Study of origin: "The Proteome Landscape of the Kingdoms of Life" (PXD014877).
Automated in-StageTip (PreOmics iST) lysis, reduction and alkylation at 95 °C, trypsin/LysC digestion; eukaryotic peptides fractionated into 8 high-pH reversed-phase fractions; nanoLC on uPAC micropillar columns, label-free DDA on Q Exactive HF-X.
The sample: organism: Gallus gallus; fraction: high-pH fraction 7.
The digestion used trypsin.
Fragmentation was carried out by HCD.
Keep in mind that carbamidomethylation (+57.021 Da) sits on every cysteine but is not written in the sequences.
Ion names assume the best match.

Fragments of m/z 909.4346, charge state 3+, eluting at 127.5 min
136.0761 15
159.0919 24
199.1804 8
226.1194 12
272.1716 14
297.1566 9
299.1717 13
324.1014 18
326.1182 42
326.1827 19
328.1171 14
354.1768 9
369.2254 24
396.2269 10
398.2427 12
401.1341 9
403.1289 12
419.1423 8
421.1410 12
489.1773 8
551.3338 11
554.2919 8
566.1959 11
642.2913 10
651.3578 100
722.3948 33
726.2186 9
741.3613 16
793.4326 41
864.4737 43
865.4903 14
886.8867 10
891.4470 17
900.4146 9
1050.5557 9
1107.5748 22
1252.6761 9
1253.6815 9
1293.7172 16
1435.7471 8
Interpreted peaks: Imm-Y = 136.0761, Imm-W = 159.0919, b3 = 226.1194, y2 = 272.1716, b4 = 297.1566, y7++ = 326.1827, y3 = 369.2254, b5 = 396.2269, y12++ = 554.2919, b7 = 642.2913, y7 = 651.3578, y8 = 722.3948, b8 = 741.3613, y9 = 793.4326, y10 = 864.4737, y11 = 1050.5557, y12 = 1107.5748
Top candidate: GPAAVDMVSQYGGGNSQGWAAAPGGAPPR, 0.90
Modifications: none; Calculated monoisotopic mass: 2725.2667 Da; Precursor error: +5.6 ppm; Bond coverage: 13 of 28; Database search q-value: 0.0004